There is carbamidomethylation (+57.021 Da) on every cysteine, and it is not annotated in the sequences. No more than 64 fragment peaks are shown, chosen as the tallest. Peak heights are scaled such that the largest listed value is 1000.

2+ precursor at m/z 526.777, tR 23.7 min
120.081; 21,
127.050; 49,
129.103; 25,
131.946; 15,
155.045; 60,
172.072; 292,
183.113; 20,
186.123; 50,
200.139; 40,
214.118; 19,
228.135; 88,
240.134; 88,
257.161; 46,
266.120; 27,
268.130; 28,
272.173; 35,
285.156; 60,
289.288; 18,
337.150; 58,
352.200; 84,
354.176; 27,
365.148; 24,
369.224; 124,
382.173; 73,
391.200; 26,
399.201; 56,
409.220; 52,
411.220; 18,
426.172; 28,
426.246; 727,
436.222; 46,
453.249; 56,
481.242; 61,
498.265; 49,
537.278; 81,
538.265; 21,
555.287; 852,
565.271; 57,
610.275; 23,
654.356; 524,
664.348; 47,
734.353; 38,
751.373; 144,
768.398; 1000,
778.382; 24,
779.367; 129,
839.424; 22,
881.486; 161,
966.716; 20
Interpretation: GNINVEGPPR
P(correct): 99%
Could also be: none found
Modifications: none
Molecular formula: C44H73N15O15
Share of listed intensity explained: 84%
Bonds covered: 7 of 9
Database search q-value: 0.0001
From protein: Basigin (Bsg, P26453)
Order not shown by the fragments: G1-N2, P9-R10
Peaks accounted for: 768.40 (y7), 555.29 (y5), 426.25 (y4), 654.36 (y6), 172.07 (b2), 881.49 (y8), 751.37 (y7-NH3), 369.22 (y3), 228.14 (internal NI), 352.20 (y3-NH3), 537.28 (y5-H2O), 382.17 (b4-NH3), 481.24 (b5-NH3), 285.16 (b3), 155.05 (b2-NH3), 399.20 (b4), 409.22 (y4-NH3), 186.12 (internal NV-CO), 498.27 (b5), 257.16 (a3), 200.14 (internal NI-CO), 272.17 (y2), 268.13 (b3-NH3), 610.28 (b6-NH3), 538.27 (y5-NH3), 214.12 (internal NV)

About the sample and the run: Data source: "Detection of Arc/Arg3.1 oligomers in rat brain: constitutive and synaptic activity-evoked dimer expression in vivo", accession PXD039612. The sample was taken from Rattus norvegicus. The enzyme used for digestion was trypsin. Acquired on Orbitrap Exploris 480 with HCD.